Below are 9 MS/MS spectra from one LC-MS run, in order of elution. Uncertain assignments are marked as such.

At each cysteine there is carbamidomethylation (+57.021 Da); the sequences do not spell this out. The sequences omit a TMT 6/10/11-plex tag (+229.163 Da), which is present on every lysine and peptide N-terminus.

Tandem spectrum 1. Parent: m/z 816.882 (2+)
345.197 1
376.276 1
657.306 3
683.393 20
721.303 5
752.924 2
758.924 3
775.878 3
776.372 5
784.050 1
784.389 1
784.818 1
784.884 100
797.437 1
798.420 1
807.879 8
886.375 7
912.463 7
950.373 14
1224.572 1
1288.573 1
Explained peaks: y1 (376.276); y4 (683.393); y5 (798.420); y6 (912.463); y9 (1288.573); b1 (345.197); b4 (721.303); b6 (950.373); y9-CH4SO (1224.572); b4-CH4SO (657.306); b6-CH4SO (886.375); prec-CH4SO++ (784.884); prec-H2O++ (807.879)
Best match: DNM[+15.9949]DNN[+0.9840]GSYK (confident)
PTMs: oxidation on M3 and deamidation on N6 | Theoretical neutral mass: 1631.7503 Da | Source protein: Nucleosome assembly protein (PF3D7_0919000, Q8I2W3) | Observed mass: 1631.749 Da | Stretches of unproven order: N2-D4, G7-Y9

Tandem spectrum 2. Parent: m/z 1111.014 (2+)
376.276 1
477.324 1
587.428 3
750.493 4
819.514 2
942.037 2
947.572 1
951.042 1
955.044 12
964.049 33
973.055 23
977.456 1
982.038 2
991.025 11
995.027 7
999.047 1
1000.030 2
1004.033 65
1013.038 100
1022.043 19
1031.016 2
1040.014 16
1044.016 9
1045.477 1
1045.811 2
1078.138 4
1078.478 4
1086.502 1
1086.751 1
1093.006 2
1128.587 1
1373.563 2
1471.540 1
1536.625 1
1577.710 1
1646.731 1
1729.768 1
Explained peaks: y1 (376.276); y2 (477.324); y9 (1471.540); b1 (587.428); b2 (750.493); b8 (1577.710); y6-H3PO4 (977.456); y9-H3PO4 (1373.563); y10-H3PO4 (1536.625); b3-H3PO4 (819.514); b4-H3PO4 (947.572); b5-H2O (1128.587); b9-H3PO4 (1646.731)
Best match: KYS[+79.9663]QTS[+79.9663]TYS[+79.9663]TK (unlikely); or KYS[+79.9663]QT[+79.9663]STYS[+79.9663]TK (unlikely); or KYS[+79.9663]QTST[+79.9663]YS[+79.9663]TK (unlikely); or KYS[+79.9663]QTSTY[+79.9663]S[+79.9663]TK (unlikely)
The fragments leave the site open.
Observed mass: 2220.013 Da

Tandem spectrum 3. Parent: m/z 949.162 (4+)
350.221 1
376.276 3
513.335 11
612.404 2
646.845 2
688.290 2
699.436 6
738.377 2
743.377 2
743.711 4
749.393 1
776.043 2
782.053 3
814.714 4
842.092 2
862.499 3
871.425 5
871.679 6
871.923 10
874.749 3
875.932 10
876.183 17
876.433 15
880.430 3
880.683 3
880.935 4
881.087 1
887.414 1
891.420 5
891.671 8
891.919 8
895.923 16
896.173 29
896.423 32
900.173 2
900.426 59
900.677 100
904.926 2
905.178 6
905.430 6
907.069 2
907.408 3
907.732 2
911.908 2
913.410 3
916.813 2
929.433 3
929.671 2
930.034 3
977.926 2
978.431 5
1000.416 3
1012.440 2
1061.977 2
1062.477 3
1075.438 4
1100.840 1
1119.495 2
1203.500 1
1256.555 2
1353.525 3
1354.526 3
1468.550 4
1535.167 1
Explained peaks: y1 (376.276); y2 (513.335); y3 (612.404); y4 (699.436); y4++ (350.221); y5 (862.499); y9++ (646.845); y15+++ (776.043); y18+++ (907.069); b3 (688.290); b7 (1075.438); b9 (1353.525); b10 (1468.550); b11++ (913.410); b12++ (977.926); y11-H3PO4++ (738.377); b13-H3PO4++ (1012.440); b14-H3PO4++ (1061.977); y18+++ 13C (907.408); b12++ 13C (978.431); b14-H3PO4++ 13C (1062.477); b9 13C (1354.526)
Best match: SY[+79.9663]QGSQDYDDKES[+79.9663]VNS[+79.9663]SSQQYSVHK (possible); or SY[+79.9663]QGSQDYDDKES[+79.9663]VNSSS[+79.9663]QQYSVHK (unlikely); or SY[+79.9663]QGSQDYDDKES[+79.9663]VNSS[+79.9663]SQQYSVHK (unlikely); or S[+79.9663]YQGSQDYDDKES[+79.9663]VNS[+79.9663]SSQQYSVHK (unlikely)
The fragments leave the site open.
Observed mass: 3792.619 Da

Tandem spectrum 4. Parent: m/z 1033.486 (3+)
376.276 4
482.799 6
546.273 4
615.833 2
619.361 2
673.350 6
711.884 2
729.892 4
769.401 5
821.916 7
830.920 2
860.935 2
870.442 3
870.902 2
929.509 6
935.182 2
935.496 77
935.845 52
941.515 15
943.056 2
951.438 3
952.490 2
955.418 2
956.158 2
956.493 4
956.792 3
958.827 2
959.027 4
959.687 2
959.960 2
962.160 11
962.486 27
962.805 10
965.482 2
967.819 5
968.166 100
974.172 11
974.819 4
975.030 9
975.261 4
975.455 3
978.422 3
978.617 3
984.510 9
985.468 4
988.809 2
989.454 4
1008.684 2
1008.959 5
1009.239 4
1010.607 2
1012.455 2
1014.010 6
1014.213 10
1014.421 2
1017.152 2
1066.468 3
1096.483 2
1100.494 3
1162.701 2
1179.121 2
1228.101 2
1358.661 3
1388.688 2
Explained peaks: y1 (376.276); y6 (1358.661); b3 (546.273); b9++ (615.833); b10++ (673.350); b11++ (729.892); b13++ (870.902); y16-H3PO4++ (1228.101); b7-NH3 (956.493); b13-H3PO4++ (821.916)
Best match: NSDINVTTRDLS[+79.9663]DS[+79.9663]S[+79.9663]YQKK (possible); or NSDINVTTRDLS[+79.9663]DS[+79.9663]SY[+79.9663]QKK (unlikely); or NSDINVTTRDLS[+79.9663]DSS[+79.9663]Y[+79.9663]QKK (unlikely)
The fragments leave the site open.
Observed mass: 3097.436 Da

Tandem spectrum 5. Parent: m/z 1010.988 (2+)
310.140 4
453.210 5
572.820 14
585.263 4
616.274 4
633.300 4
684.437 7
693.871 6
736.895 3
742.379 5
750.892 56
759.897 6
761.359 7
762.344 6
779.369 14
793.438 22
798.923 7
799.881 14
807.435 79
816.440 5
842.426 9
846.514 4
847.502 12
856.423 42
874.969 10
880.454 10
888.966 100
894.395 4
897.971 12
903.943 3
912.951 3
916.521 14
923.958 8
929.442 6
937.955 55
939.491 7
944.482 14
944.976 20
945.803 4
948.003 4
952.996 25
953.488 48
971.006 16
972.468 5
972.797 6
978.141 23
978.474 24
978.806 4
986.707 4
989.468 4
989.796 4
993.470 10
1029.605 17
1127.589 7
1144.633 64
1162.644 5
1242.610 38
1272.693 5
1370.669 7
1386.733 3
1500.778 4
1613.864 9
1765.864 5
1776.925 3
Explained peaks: y2 (310.140); y6 (779.369); y7 (894.395); b4 (684.437); b5 (847.502); b7 (1127.589); b8 (1242.610); b9 (1370.669); b11++ (799.881); b12++ (856.423); b13++ (937.955); y6-NH3 (762.344); y8-H2O (989.468); b6-H3PO4 (916.521); b7-H3PO4 (1029.605); b8-H3PO4 (1144.633); b8-H3PO4++ (572.820); b9-H3PO4 (1272.693); b10-H3PO4 (1386.733); b10-H3PO4++ (693.871); b11-H3PO4 (1500.778); b11-H3PO4++ (750.892); b12-H3PO4 (1613.864); b12-H3PO4++ (807.435); b13-H3PO4 (1776.925); b13-H3PO4++ (888.966); b13-NH3++ (929.442)
Best match: GLQRYS[+79.9663]LDQNNIYQ (confident)
PTMs: phosphorylation on S6 | Theoretical neutral mass: 2019.9618 Da | Source protein: Inner membrane complex protein 1c, putative (PF3D7_1003600, Q8IK01) | Observed mass: 2019.961 Da | Stretches of unproven order: G1-R4, S6-L7

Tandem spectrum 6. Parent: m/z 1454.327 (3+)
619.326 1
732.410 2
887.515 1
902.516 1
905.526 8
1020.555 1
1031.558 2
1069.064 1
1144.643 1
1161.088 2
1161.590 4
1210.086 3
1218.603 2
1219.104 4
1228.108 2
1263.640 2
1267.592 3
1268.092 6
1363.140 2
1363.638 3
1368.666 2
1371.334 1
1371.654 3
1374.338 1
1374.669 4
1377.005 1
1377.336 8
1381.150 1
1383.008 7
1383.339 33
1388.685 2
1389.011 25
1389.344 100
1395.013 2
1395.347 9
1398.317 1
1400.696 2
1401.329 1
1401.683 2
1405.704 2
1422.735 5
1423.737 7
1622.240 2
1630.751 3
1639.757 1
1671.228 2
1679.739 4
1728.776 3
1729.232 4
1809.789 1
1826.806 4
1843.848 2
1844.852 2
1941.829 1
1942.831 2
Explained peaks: y6 (905.526); y7 (1020.555); y9 (1263.640); y10 (1400.696); y13 (1826.806); y14 (1941.829); b4 (619.326); b5 (732.410); b7 (902.516); b8 (1031.558); b9 (1144.643); b11 (1422.735); b15++ (1069.064); b17++ (1210.086); b18++ (1267.592); y6-H2O (887.515); y14-H3PO4 (1843.848); b11-NH3 (1405.704); b17-H3PO4++ (1161.088); b18-H3PO4++ (1218.603); b17-H3PO4++ 13C (1161.590); b18-H3PO4++ 13C (1219.104); b18++ 13C (1268.092); b11 13C (1423.737); y14-H3PO4 13C (1844.852); y14 13C (1942.831)
Best match: STSNIGIELYDNEKNS[+79.9663]DDS[+79.9663]CVHNEDSNNLTK via the M+1 peak (probable)
PTMs: phosphorylation on S16 and phosphorylation on S19 | Theoretical neutral mass: 4358.9496 Da | Source protein: Myosin E, putative (PF3D7_0613900, C6KSY1) | Observed mass: 4359.959 Da (M+1 peak) | Stretches of unproven order: S1-N4, G6-I7, Y10-D11, N12-N15, S16-D17, S19-V21, N23-E24, S26-K31

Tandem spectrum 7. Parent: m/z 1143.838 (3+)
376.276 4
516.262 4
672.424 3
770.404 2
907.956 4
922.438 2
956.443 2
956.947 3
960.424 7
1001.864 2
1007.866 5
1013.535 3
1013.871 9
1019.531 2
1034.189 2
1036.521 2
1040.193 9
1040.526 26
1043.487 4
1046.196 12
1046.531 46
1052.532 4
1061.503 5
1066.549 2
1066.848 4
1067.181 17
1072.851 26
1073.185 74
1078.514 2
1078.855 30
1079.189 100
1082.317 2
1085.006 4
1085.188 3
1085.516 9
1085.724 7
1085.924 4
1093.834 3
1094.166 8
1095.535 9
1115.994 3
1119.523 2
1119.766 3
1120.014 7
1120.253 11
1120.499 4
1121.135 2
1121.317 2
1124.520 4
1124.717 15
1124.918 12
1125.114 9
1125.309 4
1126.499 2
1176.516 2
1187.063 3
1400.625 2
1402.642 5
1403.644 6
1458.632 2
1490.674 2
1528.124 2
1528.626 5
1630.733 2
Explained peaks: y1 (376.276); y4 (770.404); b3 (516.262); b7 (960.424); b11 (1402.642); y4-H3PO4 (672.424); y7-H3PO4 (1066.549); y15-NH3++ (1176.516); b11 13C (1403.644)
Best match: GNDNTNDTNNLS[+79.9663]S[+79.9663]AKTS[+79.9663]NIS[+79.9663]NLK (unlikely); or GNDNTNDTNNLSS[+79.9663]AKT[+79.9663]S[+79.9663]NIS[+79.9663]NLK (unlikely); or GNDNTNDTNNLS[+79.9663]SAKT[+79.9663]S[+79.9663]NIS[+79.9663]NLK (unlikely)
The fragments leave the site open.
Observed mass: 3428.492 Da

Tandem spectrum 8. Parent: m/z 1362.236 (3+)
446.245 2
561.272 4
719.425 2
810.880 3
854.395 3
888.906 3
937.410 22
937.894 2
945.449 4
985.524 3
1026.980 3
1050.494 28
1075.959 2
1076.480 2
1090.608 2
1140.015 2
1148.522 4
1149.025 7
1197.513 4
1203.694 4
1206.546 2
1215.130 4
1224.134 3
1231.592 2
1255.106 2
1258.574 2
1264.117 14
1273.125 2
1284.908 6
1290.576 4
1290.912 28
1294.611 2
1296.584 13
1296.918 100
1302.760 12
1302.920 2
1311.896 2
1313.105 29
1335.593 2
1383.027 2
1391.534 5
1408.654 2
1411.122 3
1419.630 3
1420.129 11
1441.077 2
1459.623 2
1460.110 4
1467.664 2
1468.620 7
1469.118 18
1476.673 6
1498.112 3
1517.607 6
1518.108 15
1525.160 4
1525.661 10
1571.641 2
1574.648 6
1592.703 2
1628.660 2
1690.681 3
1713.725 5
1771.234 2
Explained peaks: y4 (719.425); y6 (985.524); y8 (1231.592); y11++ (810.880); y12++ (854.395); y13++ (937.894); y15++ (1075.959); y17++ (1197.513); y22++ (1517.607); b2 (446.245); b3 (561.272); b6 (937.410); b7 (1050.494); b9 (1294.611); b10 (1408.654); b12 (1690.681); y13-H3PO4++ (888.906); y14-H3PO4++ (945.449); y15-H3PO4++ (1026.980); y17-H3PO4++ (1148.522); y22-H3PO4++ (1468.620); y23-H3PO4++ (1525.160); b12-H3PO4 (1592.703); y17-H3PO4++ 13C (1149.025); y22-H3PO4++ 13C (1469.118); y22++ 13C (1518.108); y23-H3PO4++ 13C (1525.661)
Best match: TDDFNDIPFNS[+79.9663]DNEYIS[+79.9663]SPEYMDHEQNTK via the M+1 peak (likely); or TDDFNDIPFNS[+79.9663]DNEYISS[+79.9663]PEYMDHEQNTK via the M+1 peak (unlikely)
The fragments leave the site open.
Source protein: Uncharacterized protein (PF3D7_1343100, Q8IDQ8) | Observed mass: 4083.686 Da (M+1 peak)

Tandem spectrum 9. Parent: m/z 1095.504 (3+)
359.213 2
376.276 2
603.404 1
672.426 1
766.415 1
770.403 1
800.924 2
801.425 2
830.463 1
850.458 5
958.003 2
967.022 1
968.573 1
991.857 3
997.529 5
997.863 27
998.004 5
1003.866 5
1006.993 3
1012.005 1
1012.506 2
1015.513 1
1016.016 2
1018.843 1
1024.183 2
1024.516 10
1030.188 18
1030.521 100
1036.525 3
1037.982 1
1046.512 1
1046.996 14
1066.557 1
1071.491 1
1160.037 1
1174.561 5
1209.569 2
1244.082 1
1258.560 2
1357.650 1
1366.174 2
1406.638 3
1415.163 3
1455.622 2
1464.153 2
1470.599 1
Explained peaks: y1 (376.276); y3 (603.404); y4 (770.403); y6 (997.529); b1 (359.213); b5 (830.463); b8 (1174.561); b9++ (766.415); y4-H3PO4 (672.426); y7-H3PO4 (1066.557); y9-NH3 (1470.599); y12-H3PO4++ (1006.993); b10-H3PO4++ (800.924); b11-H3PO4++ (850.458); b13-H3PO4++ (1012.005); b10-H3PO4++ 13C (801.425); b13-H3PO4++ 13C (1012.506)
Best match: EPNFINDDKS[+79.9663]VCYS[+79.9663]QVS[+79.9663]NLK (probable)
PTMs: phosphorylation on S10, phosphorylation on S14 and phosphorylation on S17 | Theoretical neutral mass: 3283.4883 Da | Source protein: Uncharacterized protein (PF3D7_1435600, Q8ILA8) | Observed mass: 3283.490 Da | Stretches of unproven order: P2-I5, N6-D8, S10-S14, Q15-V16, N18-L19

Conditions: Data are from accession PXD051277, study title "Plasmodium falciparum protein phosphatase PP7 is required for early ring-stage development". Organism: Plasmodium falciparum 3D7. Experimental condition: strain: 3D7 DiCre PP7-HA:loxP; material: schizonts (saponin-lysed parasite pellet); medium: RPMI 1640 with Albumax II in human erythrocytes; extract: SMOAC phosphopeptide enrichment, basic reversed-phase fractionation; tmt channels: vehicle (DMSO) vs rapamycin-induced PP7 disruption, 5 each; fraction: fraction 4. Protein digestion was performed with trypsin. Instrument: Orbitrap Eclipse; fragmentation: CID.